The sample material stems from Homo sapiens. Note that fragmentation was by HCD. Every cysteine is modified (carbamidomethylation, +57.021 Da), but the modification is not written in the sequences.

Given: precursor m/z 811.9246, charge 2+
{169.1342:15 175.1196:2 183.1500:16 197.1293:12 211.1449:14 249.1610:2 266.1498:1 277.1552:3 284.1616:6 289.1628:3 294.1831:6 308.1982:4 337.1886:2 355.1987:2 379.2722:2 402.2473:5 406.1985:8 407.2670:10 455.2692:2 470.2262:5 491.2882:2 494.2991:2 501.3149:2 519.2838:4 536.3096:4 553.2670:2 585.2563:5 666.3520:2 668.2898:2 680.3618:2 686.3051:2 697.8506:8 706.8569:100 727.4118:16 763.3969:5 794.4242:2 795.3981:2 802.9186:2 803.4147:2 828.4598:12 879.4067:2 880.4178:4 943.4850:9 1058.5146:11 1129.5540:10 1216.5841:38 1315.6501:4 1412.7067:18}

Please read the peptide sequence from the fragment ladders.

Given a precursor m/z of 811.9246 and a charge of 2+, the neutral mass equals 1621.835 Da.

y series, C-terminal end first, starting from the mass of water plus a proton (19.018):
y1 175.1196: +156.1018 = R
y2 289.1628: +114.0432 = N
y3 402.2473: +113.0845 = L/I
y4 501.3149: +99.0676 = V
y6 727.4118: +226.0969 = a gap that fits E + P (order open)
y7 828.4598: +101.0480 = T
y8 943.4850: +115.0252 = D
y9 1058.5146: +115.0296 = D
y10 1129.5540: +71.0394 = A
y11 1216.5841: +87.0301 = S
y12 1315.6501: +99.0660 = V
y13 1412.7067: +97.0566 = P
Delta mass, final y ion to intact peptide (MH+): 210.14 = a gap that fits L/I + P (order open)

b-ion series, N-terminus onward, starting at 1.007 (a proton):
b2 211.1449: +210.1376 = a gap that fits L/I + P (order open)
b3 308.1982: +97.0533 = P
b4 407.2670: +99.0688 = V
b5 494.2991: +87.0321 = S
b ion 680.3618: +186.0627 = a gap that fits W, or A + D, or E + G (order open)
b ion 795.3981: +115.0363 = D

Combined: <gap 210.1376>PVSADDT<gap 226.0969>VLNR. These steps give only the mass of each gap. Leu and Ile weigh the same, so both are written L.

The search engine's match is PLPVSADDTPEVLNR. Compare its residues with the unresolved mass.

210.1376 Da is PL, whose residues add up to 210.137.
226.0969 Da is PE, whose residues add up to 226.095.
Total: 1621.831 Da calculated, 1621.835 Da from the precursor.

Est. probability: 99%
Interpreted peaks: 169.1342 [int PV-CO], 175.1196 [y1], 183.1500 [a2], 197.1293 [int PV], 211.1449 [b2], 266.1498 [int PVS-H2O], 284.1616 [int PVS], 289.1628 [y2], 308.1982 [b3], 355.1987 [int PVSA], 379.2722 [a4], 402.2473 [y3], 407.2670 [b4], 470.2262 [int PVSAD], 494.2991 [b5], 501.3149 [y4], 585.2563 [int PVSADD], 680.3618 [b7], 697.8506 [y13-H2O++], 706.8569 [y13++], 727.4118 [y6], 763.3969 [y14++], 795.3981 [b8], 802.9186 [parent-H2O++], 803.4147 [parent-NH3++], 828.4598 [y7], 943.4850 [y8], 1058.5146 [y9], 1129.5540 [y10], 1216.5841 [y11], 1315.6501 [y12], 1412.7067 [y13]